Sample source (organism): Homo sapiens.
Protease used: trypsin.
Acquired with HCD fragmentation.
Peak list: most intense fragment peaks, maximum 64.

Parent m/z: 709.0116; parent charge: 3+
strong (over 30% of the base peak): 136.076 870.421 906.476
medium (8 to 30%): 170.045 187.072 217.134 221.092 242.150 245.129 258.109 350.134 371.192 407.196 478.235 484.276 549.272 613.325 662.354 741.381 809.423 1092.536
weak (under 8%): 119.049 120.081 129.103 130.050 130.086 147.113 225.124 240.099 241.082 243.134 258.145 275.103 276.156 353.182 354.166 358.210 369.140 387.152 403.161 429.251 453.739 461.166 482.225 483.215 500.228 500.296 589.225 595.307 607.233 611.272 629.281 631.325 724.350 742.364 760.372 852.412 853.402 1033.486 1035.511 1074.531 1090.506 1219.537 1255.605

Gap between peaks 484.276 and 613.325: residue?
The observed gap, 129.049, agrees with the residue mass of glutamate (E), 129.043.

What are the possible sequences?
{"LQELEQEYGEPFLAAMEK": 0.99}

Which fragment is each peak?
y8 at 906.476, imm Y at 136.076, b7 at 870.421, y6 at 662.354, y5 at 549.272, internal PF-CO at 217.134, internal GE at 187.072, y7 at 809.423, y4 at 478.235, internal PF at 245.129, y10 at 1092.536, internal EYG at 350.134, b3 at 371.192, b2 at 242.150, internal QE at 258.109, b5 at 613.325, internal YG at 221.092, b4 at 484.276, b6 at 741.381, y3 at 407.196, b2-NH3 at 225.124, b10 at 1219.537, y8++ at 453.739, b7-NH3 at 853.402, internal PFL at 358.210, internal QE-H2O at 240.099, b3-NH3 at 354.166, b9 at 1090.506, y2 at 276.156, b8 at 1033.486, b5-H2O at 595.307, y2-H2O at 258.145, b3-H2O at 353.182, internal PFLAAM at 631.325, y1 at 147.113, y9 at 1035.511, internal EQE-H2O at 369.140, b7-H2O at 852.412, b6-NH3 at 724.350, internal EL at 243.134, internal PFLA at 429.251, y11 at 1255.605, imm F at 120.081, y10-H2O at 1074.531, y1-H2O at 129.103, y1-NH3 at 130.086, internal EQE at 387.152